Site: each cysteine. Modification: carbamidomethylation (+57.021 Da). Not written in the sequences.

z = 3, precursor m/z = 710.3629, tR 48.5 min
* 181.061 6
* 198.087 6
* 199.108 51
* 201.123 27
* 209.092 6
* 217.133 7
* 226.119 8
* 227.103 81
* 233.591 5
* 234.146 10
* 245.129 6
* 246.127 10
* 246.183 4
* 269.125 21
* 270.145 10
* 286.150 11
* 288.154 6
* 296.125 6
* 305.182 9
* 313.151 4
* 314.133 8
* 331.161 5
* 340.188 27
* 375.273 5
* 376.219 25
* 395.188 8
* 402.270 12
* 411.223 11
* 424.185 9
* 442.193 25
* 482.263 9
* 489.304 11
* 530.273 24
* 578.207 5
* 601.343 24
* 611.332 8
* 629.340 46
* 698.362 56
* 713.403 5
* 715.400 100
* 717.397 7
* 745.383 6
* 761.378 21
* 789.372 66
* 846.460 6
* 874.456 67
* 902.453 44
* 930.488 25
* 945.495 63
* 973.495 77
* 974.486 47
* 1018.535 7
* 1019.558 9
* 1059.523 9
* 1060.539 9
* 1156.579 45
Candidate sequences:
1) ERPFVCLAPESQPELAASK - 99%
Molecular formula: C93H149N25O30S
Precursor error: +2.1 ppm
Intensity explained: 84%
Protein: EF-hand domain-containing protein (LMXM_28_0710, E9AZN3)
Organism: Leishmania mexicana
Measured neutral mass: 2128.067 Da
Ions assigned:
* 181.061 6 <unknown>
* 198.087 6 <unknown>
* 199.108 51 <PE-CO internal>
* 201.123 27 <unknown>
* 209.092 6 <PE-H2O internal>
* 217.133 7 <PF-CO internal>
* 226.119 8 <QP internal>
* 227.103 81 <PE internal>
* 233.591 5 <unknown>
* 234.146 10 <y2>
* 245.129 6 <PF internal>
* 246.127 10 <unknown>
* 246.183 4 <unknown>
* 269.125 21 <b2-NH3>
* 270.145 10 <unknown>
* 286.150 11 <b2>
* 288.154 6 <y3-NH3>
* 296.125 6 <PES-H2O internal>
* 305.182 9 <y3>
* 313.151 4 <SQP internal>
* 314.133 8 <PES internal>
* 331.161 5 <unknown>
* 340.188 27 <PEL internal>
* 375.273 5 <unknown>
* 376.219 25 <y4>
* 395.188 8 <b6++>
* 402.270 12 <unknown>
* 411.223 11 <LAPE internal>
* 424.185 9 <unknown>
* 442.193 25 <PESQ internal>
* 482.263 9 <PELAA internal>
* 489.304 11 <y5>
* 530.273 24 <b4>
* 578.207 5 <unknown>
* 601.343 24 <a5>
* 611.332 8 <b5-H2O>
* 629.340 46 <b5>
* 698.362 56 <y7-NH3>
* 713.403 5 <unknown>
* 715.400 100 <y7>
* 717.397 7 <unknown>
* 745.383 6 <unknown>
* 761.378 21 <a6>
* 789.372 66 <b6>
* 846.460 6 <unknown>
* 874.456 67 <a7>
* 902.453 44 <b7>
* 930.488 25 <y9>
* 945.495 63 <a8>
* 973.495 77 <b8>
* 974.486 47 <unknown>
* 1018.535 7 <unknown>
* 1019.558 9 <unknown>
* 1059.523 9 <y10>
* 1060.539 9 <unknown>
* 1156.579 45 <y11>

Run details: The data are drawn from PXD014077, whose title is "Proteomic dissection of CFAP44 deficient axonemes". Sample: Leishmania mexicana MHOM/GT/2001/U1103. Digest: trypsin. Spectra were acquired by HCD fragmentation; the instrument was Q Exactive.